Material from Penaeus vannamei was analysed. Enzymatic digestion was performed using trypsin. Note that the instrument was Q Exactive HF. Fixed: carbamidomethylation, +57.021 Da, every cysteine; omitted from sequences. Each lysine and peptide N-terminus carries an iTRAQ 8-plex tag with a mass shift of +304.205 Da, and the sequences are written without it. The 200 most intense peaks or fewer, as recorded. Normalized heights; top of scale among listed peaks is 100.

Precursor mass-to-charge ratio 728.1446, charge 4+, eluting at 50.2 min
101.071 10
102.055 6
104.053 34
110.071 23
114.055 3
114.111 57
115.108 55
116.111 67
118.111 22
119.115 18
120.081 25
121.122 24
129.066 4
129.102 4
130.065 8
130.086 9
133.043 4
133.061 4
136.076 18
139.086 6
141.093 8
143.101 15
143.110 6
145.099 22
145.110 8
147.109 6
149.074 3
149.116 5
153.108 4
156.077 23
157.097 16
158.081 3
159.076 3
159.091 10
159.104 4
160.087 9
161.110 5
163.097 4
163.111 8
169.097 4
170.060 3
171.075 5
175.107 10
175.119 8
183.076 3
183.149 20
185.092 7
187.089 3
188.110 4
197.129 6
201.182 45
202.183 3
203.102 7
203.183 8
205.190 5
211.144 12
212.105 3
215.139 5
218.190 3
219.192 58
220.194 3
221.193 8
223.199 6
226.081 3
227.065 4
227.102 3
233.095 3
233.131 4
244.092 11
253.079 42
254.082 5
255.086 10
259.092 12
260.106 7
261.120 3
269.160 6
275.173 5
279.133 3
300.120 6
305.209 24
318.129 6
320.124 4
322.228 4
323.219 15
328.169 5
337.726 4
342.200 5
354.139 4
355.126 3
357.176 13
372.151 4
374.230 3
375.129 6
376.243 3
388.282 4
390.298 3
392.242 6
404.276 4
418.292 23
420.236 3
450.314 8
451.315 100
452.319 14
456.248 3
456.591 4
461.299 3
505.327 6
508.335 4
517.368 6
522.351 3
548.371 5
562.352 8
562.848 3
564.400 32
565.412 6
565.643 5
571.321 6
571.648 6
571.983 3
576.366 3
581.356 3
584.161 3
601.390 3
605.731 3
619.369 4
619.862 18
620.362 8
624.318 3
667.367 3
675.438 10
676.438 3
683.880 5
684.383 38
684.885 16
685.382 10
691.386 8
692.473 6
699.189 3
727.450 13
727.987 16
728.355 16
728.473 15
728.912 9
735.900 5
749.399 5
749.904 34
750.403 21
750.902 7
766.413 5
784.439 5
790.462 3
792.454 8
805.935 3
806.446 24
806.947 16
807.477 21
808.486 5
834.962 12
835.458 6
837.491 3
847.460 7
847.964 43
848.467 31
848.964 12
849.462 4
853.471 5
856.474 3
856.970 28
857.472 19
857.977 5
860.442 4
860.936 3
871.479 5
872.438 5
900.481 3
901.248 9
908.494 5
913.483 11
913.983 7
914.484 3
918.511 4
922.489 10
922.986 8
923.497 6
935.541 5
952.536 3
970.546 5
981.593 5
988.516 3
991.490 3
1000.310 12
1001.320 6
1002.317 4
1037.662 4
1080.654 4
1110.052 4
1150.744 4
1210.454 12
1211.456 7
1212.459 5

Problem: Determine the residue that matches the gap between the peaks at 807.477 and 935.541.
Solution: Gap: 128.064 | Match: glutamine (Q) | Residue mass: 128.059

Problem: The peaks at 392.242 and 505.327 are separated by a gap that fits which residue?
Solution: Between the peaks lies a gap of 113.085, matching leucine or isoleucine (L/I), for which the residue mass is 113.084.

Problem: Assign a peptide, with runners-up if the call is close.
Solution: SLADKDEMLTMMQDQLK (confidence 99%)

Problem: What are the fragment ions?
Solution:
101.071  imm. Q
102.055  imm. E
104.053  imm. M
114.111  reporter ion
115.108  reporter ion
116.111  reporter ion
118.111  reporter ion
119.115  reporter ion
121.122  reporter ion
305.209  cleaved tag
357.176  internal-DQL
372.151  internal-QDQ
375.129  internal-MQD
392.242  b_1
451.315  y_1
452.319  y_1 M+1
505.327  b_2
548.371  a_3
562.352  b_5(2+)
562.848  b_5(2+) M+1
564.400  y_2
576.366  b_3
619.369  internal-ADK
619.862  b_6(2+)
620.362  b_6(2+) M+1
675.438  y_3-17
676.438  y_3-17 M+1
684.383  b_7(2+)
684.885  b_7(2+) M+1
685.382  b_7(2+) M+2
691.386  b_4
749.904  b_8(2+)
750.403  b_8(2+) M+1
750.902  b_8(2+) M+2
790.462  y_4-17
806.446  b_9(2+)
806.947  b_9(2+) M+1
807.477  y_4
808.486  y_4 M+1
847.964  b_10-18(2+)
848.467  b_10-18(2+) M+1
848.964  b_10-18(2+) M+2
849.462  b_10-18(2+) M+3
856.970  b_10(2+)
857.472  b_10(2+) M+1
857.977  b_10(2+) M+2
913.483  b_11-18(2+)
913.983  b_11-18(2+) M+1
914.484  b_11-18(2+) M+2
918.511  y_5-17
922.489  b_11(2+)
922.986  b_11(2+) M+1
935.541  y_5